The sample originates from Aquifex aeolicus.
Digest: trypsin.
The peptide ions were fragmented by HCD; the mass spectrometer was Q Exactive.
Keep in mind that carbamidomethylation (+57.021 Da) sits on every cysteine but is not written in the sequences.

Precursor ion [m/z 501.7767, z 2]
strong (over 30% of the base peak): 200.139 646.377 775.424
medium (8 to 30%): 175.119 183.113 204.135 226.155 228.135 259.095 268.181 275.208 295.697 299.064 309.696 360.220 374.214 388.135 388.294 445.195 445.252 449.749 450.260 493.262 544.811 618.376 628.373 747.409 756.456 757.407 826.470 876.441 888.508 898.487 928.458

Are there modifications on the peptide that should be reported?
Nope.

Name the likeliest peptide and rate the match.
NLEEEIKK
ID confidence: firm, 99%
Other candidates: none found

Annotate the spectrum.
mz,ion
275.208,y2 +KK
388.294,y3 +I
646.377,y5 +EE
775.424,y6 +E
888.508,y7 +L
228.135,b2 +NL
628.373,y5-H2O
757.407,y6-H2O
200.139,a2
493.262,parent-NH3 2+
259.095,int. EE
388.135,int. EEE

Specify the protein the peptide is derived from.
Transcriptional regulator (NtrC family) (ntrC4, O66551), residues 274 to 281.

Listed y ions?
y2, y3, y5, y6 and y7.

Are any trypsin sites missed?
The number of missed sites is 1: after K7.